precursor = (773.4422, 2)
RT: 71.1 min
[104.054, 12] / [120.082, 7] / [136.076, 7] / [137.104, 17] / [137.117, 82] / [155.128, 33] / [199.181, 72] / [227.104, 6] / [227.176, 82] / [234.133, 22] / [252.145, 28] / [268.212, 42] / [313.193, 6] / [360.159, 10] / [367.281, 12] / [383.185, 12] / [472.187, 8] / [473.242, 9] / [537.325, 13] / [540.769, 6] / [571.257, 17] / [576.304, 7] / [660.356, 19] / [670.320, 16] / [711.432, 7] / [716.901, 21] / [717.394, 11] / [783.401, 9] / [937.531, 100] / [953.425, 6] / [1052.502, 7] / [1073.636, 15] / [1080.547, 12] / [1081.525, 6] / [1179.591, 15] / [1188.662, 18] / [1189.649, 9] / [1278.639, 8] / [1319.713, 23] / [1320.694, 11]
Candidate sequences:
1. ILMDK(+8.01)PEMNVVLK(+8.01) (99%)
Modifications: a heavy SILAC label on K5 and a heavy SILAC label on K13
Chemical formula: C56[13C]12H120N12[15N]4O19S2
From protein: Puromycin-sensitive aminopeptidase (NPEPPS, P55786)
Position in protein: 559-571
Measured neutral mass: 1544.870 Da
Peak assignments: 104.054 is M immonium, 137.117 is y1-H2O, 155.128 is y1, 199.181 is a2, 227.104 is int(PE), 227.176 is b2, 252.145 is int(DK(+8.01)), 268.212 is y2, 360.159 is int(LMD), 367.281 is y3, 383.185 is int(MDK(+8.01)), 472.187 is int(PEMN), 473.242 is b4, 537.325 is y9 2+, 540.769 is b9 2+, 571.257 is int(PEMNV), 660.356 is y11 2+, 670.320 is int(PEMNVV), 711.432 is y6, 716.901 is y12 2+, 937.531 is y8, 1073.636 is y9, 1080.547 is b9, 1179.591 is b10, 1188.662 is y10, 1319.713 is y11

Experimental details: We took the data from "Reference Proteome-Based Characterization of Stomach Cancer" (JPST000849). The sample is from Homo sapiens. For digestion, trypsin was used. These are HCD spectra acquired on Q Exactive.